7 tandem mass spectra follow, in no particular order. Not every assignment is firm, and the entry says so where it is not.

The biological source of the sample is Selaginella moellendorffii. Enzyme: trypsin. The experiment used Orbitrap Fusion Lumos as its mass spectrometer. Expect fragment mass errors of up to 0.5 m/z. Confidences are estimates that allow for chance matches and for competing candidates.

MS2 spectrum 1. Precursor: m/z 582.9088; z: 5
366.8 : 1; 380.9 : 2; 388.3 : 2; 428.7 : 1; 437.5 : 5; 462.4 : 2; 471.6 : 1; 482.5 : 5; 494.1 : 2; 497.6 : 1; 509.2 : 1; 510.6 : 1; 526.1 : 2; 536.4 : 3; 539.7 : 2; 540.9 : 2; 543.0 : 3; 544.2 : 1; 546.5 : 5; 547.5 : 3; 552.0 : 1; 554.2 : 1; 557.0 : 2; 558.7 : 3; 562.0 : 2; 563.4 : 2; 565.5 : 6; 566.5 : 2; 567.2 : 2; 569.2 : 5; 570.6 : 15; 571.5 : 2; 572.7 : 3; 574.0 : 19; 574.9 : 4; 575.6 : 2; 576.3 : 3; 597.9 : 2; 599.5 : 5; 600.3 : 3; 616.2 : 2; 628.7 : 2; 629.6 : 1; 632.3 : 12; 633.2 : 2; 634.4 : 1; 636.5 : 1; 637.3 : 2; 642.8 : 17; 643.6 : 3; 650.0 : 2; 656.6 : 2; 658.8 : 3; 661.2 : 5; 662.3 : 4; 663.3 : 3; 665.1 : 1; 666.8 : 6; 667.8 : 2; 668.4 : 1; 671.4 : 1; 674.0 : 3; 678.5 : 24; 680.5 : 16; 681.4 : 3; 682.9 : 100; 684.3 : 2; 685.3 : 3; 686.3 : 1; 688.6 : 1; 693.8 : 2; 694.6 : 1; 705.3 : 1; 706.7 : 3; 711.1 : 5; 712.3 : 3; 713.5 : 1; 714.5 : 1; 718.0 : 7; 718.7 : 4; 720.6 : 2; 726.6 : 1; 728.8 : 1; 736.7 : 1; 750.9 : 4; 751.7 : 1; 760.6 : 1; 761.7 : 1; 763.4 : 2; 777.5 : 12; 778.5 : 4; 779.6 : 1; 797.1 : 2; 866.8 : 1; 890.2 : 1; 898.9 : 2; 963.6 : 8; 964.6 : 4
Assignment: ALSDHHVLLEGTLLKPNM[Oxidation]VTHGSEAPK
Posterior probability: 0.85
Chemical formula: C127H208N36O40S
Share of listed intensity explained: 9%
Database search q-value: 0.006
Precursor neutral mass: 2909.508 Da
Stretches of unproven order: A1-H6, V7-L8, L9-K27
Assignments: {"680.5": "y19+++", "661.2": "b6", "642.8": "y12++ or y18+++"}

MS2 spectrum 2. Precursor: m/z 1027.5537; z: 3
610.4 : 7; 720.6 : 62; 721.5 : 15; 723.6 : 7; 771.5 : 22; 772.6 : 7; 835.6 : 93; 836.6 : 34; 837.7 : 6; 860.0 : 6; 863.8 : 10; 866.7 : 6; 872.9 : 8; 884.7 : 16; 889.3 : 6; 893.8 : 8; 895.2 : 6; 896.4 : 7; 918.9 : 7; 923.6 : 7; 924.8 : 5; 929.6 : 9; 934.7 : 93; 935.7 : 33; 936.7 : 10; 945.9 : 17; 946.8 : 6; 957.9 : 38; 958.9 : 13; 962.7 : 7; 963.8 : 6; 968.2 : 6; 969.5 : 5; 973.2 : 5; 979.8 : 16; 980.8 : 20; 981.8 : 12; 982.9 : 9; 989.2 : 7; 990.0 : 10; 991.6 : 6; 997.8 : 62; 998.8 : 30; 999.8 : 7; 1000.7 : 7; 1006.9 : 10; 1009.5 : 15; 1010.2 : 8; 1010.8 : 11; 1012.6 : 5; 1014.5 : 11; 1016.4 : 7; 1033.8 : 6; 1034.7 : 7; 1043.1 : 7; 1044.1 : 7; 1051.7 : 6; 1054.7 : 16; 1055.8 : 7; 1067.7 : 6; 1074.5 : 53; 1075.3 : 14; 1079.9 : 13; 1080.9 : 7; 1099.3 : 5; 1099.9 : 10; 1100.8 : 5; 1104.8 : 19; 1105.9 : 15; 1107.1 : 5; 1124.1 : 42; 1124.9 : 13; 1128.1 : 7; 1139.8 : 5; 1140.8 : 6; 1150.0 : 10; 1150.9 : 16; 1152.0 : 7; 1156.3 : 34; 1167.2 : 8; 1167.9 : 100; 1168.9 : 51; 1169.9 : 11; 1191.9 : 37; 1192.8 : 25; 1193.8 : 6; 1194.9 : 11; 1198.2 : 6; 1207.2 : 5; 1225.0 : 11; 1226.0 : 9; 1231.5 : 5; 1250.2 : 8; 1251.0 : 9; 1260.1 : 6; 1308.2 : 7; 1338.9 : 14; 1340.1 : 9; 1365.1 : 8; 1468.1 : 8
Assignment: QEDLEGVLLGIGNPLLDISAVVDPSFLEK
Posterior probability: 0.90
Chemical formula: C139H226N32O46
Share of listed intensity explained: 60%
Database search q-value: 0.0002
Precursor neutral mass: 3079.639 Da
Stretches of unproven order: Q1-V7, G12-N13, P14-I18, A20-V21, P24-K29
Assignments: {"720.6": "y6", "835.6": "y7", "934.7": "y8", "1104.8": "y10", "1191.9": "y11", "957.9": "y18++", "1014.5": "y19++", "771.5": "b7", "884.7": "b8", "997.8": "b9", "1054.7": "b10", "1167.9": "b11", "1338.9": "b13", "945.9": "b18++", "989.2": "b19++", "1074.5": "b21++", "1124.1": "b22++", "866.7": "b8-H2O", "1225.0": "y24-H2O++ or b12", "721.5": "y6 isotope", "772.6": "b7 isotope", "836.6": "y7 isotope", "935.7": "y8 isotope", "998.8": "b9 isotope", "1055.8": "b10 isotope", "1105.9": "y10 isotope", "1168.9": "b11 isotope", "1192.8": "y11 isotope"}

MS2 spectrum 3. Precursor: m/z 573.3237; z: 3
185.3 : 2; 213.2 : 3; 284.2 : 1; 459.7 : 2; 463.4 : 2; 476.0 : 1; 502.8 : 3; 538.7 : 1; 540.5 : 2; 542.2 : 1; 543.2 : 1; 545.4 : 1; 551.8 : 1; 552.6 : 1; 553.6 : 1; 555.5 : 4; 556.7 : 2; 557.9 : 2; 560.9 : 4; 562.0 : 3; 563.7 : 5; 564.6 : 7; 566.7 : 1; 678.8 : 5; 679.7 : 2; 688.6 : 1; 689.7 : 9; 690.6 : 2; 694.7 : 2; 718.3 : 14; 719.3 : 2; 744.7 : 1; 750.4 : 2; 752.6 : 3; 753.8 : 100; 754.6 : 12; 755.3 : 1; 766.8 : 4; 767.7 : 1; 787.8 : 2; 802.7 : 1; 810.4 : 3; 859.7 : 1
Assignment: VIAGPSDKPMIVVTYK
Posterior probability: 0.85
Chemical formula: C79H132N18O22S
Share of listed intensity explained: 60%
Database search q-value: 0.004
Precursor neutral mass: 1716.949 Da
Stretches of unproven order: V1-I2, P5-I11, V12-K16
Assignments: {"689.7": "y12++", "718.3": "y13++", "753.8": "y14++", "502.8": "y14+++", "213.2": "b2", "555.5": "b11++"}

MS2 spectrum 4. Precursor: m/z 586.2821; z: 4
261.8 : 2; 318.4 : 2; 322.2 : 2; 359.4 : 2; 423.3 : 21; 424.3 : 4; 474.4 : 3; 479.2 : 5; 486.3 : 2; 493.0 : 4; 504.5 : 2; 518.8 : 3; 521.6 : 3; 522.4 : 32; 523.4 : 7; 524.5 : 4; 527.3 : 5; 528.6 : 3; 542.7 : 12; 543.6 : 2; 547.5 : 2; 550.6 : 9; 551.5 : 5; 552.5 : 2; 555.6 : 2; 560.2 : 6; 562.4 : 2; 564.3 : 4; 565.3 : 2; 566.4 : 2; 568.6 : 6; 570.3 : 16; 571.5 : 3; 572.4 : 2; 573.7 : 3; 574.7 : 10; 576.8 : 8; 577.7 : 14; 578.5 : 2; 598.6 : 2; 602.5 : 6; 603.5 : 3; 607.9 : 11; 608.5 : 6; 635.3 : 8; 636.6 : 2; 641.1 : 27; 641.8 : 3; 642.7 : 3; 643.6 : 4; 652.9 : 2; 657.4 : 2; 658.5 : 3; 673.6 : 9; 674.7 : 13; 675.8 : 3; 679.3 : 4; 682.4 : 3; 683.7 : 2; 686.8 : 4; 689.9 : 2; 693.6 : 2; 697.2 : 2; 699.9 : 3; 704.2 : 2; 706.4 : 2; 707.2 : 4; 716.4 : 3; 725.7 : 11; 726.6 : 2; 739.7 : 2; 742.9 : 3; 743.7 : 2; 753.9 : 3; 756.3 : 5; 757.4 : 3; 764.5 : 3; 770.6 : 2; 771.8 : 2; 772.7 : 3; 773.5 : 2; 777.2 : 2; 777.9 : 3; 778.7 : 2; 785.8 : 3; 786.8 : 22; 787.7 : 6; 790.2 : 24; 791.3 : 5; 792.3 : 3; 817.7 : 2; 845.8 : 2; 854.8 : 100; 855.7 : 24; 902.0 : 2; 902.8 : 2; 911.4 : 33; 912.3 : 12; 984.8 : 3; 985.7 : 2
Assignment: DHFDATVGIHPTSAEEIVTM[Oxidation]R
Posterior probability: 0.85
Chemical formula: C100H156N28O35S
Share of listed intensity explained: 49%
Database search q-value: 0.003
Precursor neutral mass: 2341.099 Da
Stretches of unproven order: D1-P11, T12-A14, M20-R21
Assignments: {"322.2": "y2", "423.3": "y3", "522.4": "y4", "635.3": "y5", "764.5": "y6", "576.8": "y10++", "725.7": "b14++", "790.2": "b15++", "854.8": "b16++", "570.3": "b16+++", "911.4": "b17++", "607.9": "b17+++", "641.1": "b18+++", "674.7": "b19+++", "424.3": "y3 isotope", "523.4": "y4 isotope"}

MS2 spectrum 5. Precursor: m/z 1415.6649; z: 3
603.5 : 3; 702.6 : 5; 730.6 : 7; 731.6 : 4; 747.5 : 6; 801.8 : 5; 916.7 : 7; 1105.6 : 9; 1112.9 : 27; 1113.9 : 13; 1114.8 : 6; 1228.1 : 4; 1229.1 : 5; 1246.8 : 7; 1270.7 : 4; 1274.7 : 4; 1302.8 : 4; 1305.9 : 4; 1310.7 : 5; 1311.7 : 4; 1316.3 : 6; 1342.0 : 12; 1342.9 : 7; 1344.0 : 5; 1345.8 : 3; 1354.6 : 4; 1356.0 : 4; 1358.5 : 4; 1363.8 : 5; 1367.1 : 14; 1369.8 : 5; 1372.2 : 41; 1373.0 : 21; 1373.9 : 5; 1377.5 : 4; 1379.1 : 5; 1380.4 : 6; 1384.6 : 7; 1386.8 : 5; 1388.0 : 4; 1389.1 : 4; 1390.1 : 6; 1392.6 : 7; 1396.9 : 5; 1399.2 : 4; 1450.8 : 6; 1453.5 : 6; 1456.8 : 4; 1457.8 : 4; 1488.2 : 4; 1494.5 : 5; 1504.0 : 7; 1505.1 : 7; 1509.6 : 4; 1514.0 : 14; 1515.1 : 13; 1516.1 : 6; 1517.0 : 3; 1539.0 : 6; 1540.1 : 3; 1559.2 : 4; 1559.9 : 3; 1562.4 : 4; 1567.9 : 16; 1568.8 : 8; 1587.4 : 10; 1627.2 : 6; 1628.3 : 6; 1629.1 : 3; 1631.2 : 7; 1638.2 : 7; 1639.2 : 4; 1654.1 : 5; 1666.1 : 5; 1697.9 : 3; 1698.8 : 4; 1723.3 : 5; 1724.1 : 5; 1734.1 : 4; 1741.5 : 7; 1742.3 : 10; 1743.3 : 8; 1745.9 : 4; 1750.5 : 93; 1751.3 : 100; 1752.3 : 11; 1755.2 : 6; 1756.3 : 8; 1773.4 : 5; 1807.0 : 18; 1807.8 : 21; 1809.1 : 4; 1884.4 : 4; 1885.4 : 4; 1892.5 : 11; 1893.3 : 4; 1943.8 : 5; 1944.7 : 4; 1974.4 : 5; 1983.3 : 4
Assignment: WNYGLLPQTWEDPNHANPEVEGALGDNDPVDVVEIGER
Posterior probability: 0.90
Chemical formula: C187H274N50O64
Share of listed intensity explained: 22%
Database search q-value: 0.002
Precursor neutral mass: 4243.973 Da
Stretches of unproven order: W1-L6, P7-D12, P13-E19, V20-E21, G22-A23, N27-D28, P29-V30, E34-R38
Assignments: {"603.5": "y5", "702.6": "y6", "801.8": "y7", "916.7": "y8", "1112.9": "y10", "1342.0": "y12", "1456.8": "y13", "1514.0": "y14", "1627.2": "y15", "1755.2": "y17", "1983.3": "y19", "747.5": "b6", "1504.0": "b12", "1367.1": "b24++", "730.6": "b6-NH3", "731.6": "b6-NH3 isotope", "1113.9": "y10 isotope", "1342.9": "y12 isotope", "1457.8": "y13 isotope", "1505.1": "b12 isotope", "1515.1": "y14 isotope", "1628.3": "y15 isotope", "1756.3": "y17 isotope"}

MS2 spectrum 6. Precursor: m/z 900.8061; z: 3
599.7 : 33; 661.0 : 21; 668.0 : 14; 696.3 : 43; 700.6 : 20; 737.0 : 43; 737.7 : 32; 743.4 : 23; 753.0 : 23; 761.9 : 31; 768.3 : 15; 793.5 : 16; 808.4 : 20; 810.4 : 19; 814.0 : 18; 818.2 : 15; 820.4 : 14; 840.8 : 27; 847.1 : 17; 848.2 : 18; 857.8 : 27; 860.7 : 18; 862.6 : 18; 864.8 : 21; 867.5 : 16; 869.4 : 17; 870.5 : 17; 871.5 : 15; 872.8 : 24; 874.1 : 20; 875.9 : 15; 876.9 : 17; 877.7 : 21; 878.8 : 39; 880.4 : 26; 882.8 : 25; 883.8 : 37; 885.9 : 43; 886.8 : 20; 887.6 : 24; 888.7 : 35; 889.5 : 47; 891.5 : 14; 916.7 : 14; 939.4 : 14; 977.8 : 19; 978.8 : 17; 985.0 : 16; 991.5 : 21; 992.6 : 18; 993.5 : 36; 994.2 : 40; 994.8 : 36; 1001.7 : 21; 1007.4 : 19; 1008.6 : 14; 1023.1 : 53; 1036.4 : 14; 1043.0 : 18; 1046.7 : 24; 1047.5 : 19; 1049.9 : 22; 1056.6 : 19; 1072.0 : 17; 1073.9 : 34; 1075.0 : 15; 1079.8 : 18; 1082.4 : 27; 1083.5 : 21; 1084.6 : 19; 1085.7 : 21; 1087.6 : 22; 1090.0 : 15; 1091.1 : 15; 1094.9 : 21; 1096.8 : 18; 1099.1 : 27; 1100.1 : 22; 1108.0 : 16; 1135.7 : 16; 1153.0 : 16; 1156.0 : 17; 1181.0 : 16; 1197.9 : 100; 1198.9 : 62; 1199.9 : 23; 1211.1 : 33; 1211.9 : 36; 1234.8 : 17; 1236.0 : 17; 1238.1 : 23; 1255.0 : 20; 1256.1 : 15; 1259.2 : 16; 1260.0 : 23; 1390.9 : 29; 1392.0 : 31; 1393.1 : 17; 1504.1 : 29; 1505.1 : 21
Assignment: ALAAAGVETMYGVVGIPVTSLATYAM[Oxidation]K
Posterior probability: 0.30
Precursor neutral mass: 2699.396 Da
Assignments: {"700.6": "y6", "1001.7": "y9", "1197.9": "y11", "599.7": "y11++", "1135.7": "b12", "1234.8": "b13", "1390.9": "b15", "696.3": "b15++", "1504.1": "b16", "1198.9": "y11 isotope", "1392.0": "b15 isotope", "1505.1": "b16 isotope"}

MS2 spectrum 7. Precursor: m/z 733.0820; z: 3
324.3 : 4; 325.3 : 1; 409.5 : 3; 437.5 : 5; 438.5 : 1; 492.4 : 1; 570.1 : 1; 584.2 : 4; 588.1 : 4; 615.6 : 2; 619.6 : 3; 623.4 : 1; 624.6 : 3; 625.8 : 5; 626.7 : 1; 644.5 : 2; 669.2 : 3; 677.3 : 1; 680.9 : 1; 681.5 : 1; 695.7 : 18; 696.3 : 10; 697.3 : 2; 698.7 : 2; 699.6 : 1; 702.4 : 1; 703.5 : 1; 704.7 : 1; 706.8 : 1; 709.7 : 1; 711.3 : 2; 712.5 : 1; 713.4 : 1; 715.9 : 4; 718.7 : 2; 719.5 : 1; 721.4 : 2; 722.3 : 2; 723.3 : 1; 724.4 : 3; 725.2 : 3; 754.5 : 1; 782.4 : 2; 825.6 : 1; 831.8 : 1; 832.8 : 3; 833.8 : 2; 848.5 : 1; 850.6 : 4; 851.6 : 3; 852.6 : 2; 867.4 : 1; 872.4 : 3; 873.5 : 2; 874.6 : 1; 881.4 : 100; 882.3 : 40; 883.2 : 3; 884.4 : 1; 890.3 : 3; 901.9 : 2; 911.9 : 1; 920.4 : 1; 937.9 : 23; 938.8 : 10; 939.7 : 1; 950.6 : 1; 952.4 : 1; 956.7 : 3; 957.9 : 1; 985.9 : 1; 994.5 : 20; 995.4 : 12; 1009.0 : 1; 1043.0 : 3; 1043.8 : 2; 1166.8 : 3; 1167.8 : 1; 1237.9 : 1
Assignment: LPILPTTTIGSFPQTADLRR
Posterior probability: 0.90
Chemical formula: C99H165N27O29
Share of listed intensity explained: 53%
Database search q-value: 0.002
Precursor neutral mass: 2196.224 Da
Stretches of unproven order: T7-I9, G10-F12, P13-R20
Assignments: {"956.7": "y8", "624.6": "y11++", "782.4": "y14++", "832.8": "y15++", "881.4": "y16++", "937.9": "y17++", "625.8": "y17+++", "994.5": "y18++", "1043.0": "y19++", "695.7": "y19+++", "324.3": "b3", "437.5": "b4", "615.6": "y11-H2O++", "409.5": "a4", "438.5": "b4 isotope", "957.9": "y8 isotope"}